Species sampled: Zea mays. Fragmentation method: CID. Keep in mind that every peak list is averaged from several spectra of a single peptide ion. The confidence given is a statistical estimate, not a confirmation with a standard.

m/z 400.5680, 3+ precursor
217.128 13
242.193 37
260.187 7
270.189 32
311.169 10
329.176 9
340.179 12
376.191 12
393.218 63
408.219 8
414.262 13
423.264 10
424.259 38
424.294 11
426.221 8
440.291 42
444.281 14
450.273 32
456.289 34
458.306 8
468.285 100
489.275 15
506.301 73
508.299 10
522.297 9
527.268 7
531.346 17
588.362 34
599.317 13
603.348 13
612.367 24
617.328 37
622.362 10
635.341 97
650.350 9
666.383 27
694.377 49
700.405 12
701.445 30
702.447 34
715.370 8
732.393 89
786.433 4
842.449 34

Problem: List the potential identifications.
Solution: {"RIPTPELFAR": 0.99}

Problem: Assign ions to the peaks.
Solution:
- a2, 242.193
- b2, 270.189
- internal PEL, 340.179
- y3-NH3, 376.191
- y3, 393.218
- y7-H2O^2, 408.219
- a4, 440.291
- b4-H2O, 450.273
- b4, 468.285
- y4-NH3, 489.275
- y4, 506.301
- y5-H2O, 617.328
- y5, 635.341
- a6, 666.383
- b6, 694.377
- y6-NH3, 715.370
- y6, 732.393

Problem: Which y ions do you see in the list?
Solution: y3, y4, y5 and y6.

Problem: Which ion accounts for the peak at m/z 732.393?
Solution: The signal at m/z 732.393 corresponds to y6, namely the last 6 residues (PELFAR), charge 1+.

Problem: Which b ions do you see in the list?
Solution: b2, b4 and b6.